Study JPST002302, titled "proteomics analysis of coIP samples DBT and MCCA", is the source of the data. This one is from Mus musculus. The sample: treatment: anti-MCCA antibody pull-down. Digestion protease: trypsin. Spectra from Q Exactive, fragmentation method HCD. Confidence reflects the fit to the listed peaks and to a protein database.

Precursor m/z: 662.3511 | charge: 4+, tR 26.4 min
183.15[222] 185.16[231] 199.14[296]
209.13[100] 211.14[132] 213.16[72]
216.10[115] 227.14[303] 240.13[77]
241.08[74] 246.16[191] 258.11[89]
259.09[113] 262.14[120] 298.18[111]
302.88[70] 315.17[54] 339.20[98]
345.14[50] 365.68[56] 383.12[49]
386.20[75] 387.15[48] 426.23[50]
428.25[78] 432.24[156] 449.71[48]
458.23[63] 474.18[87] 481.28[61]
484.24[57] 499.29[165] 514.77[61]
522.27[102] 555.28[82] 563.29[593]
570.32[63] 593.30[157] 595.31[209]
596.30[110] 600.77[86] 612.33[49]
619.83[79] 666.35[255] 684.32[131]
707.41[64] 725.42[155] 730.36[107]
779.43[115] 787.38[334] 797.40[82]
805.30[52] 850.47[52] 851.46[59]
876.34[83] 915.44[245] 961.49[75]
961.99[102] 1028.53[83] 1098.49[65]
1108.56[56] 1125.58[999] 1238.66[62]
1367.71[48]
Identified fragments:
183.15 internal IP-CO
199.14 a2+
209.13 b2-H2O+
211.14 internal IP
216.10 internal SQ
227.14 b2+
241.08 internal EE-H2O
246.16 y2+
258.11 internal QE
259.09 internal EE
298.18 b3+
315.17 internal GEK
339.20 internal PLQ
345.14 internal SQE
365.68 y6++
386.20 internal AGEK
387.15 internal QEE
426.23 internal PLSQ
428.25 internal GEKI
449.71 y8-NH3++
458.23 y8++
474.18 internal SQEE
484.24 b5+
514.77 y9++
522.27 y4+
555.28 internal PLSQE
563.29 y10++
593.30 y5+
595.31 b6-NH3+
612.33 b6+
619.83 y11++
684.32 internal PLSQEE
707.41 b7-H2O+
725.42 b7+
730.36 y6+
787.38 y7+
915.44 y8+
961.49 y17++
961.99 y17++ iso1
1028.53 y9+
1108.56 y10-NH3+
1125.58 y10+
1238.66 y11+
1367.71 y12+
Top candidate: [+42.0106]-IAAGEKIPLSQEEIPLQGHAFEAR [very likely]
Modifications: acetylation on the N-terminus; Monoisotopic mass: 2645.3813 Da; Precursor mass error: -2.3 ppm; Explained intensity: 76%; Protein: Methylcrotonoyl-CoA carboxylase subunit alpha, mitochondrial (Mccc1, Q99MR8); Protein positions: 358-381; Measured neutral mass: 2645.375 Da